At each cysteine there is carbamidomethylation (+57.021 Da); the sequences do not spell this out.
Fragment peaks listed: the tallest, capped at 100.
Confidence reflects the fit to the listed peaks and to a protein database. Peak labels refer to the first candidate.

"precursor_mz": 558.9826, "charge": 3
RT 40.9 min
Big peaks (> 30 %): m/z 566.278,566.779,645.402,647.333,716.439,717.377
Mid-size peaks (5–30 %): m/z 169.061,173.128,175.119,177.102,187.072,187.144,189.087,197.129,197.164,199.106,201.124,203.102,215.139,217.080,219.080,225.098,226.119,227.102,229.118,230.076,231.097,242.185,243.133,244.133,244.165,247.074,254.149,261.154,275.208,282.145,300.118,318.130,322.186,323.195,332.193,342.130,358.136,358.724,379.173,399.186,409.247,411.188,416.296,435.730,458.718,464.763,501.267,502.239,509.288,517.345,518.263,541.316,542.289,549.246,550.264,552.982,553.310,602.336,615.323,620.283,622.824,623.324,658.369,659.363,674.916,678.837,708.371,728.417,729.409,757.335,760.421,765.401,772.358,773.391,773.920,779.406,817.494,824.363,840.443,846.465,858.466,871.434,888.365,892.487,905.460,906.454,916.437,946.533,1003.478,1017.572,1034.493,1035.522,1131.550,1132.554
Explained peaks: b2 at 242.185; internal-TES-H2O at 300.118; internal-TES at 318.130; y6 2+ at 358.724; y7 2+ at 409.247; y3 at 416.296; y8-H2O 2+ at 464.763; y9 2+ at 509.288; y4 at 517.345; b5-NH3 at 542.289; precursor-H2O 3+ at 552.982; precursor-NH3 3+ at 553.310; y11 2+ at 602.336; y5 at 645.402; b6 at 658.369; y13-H2O 2+ at 708.371; y6 at 716.439; y13 2+ at 717.377; b7 at 729.409; y14-NH3 2+ at 765.401; y14 2+ at 773.920; y7 at 817.494; b8-H2O at 840.443; b8 at 858.466; y8 at 946.533; y9 at 1017.572
Rank 1: KITESVAETAQTIRK, 0.99
Formula: C71H127N21O25 | Calculated mass: 1673.9312 Da | Error: -3.1 ppm | Neutral mass: 1673.926 Da | Residues the ladder does not order: T3-E4, S5-V6, I13-K15

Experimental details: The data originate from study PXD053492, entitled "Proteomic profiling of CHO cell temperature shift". Material from Cricetulus griseus was analysed. Recorded for this sample: strain: CHO-K1 (monoclonal antibody producing); material: cells; medium: SFM-II; treatment: 37 °C (no shift). Digest: trypsin. Which instrument and fragmentation? Orbitrap Eclipse and HCD.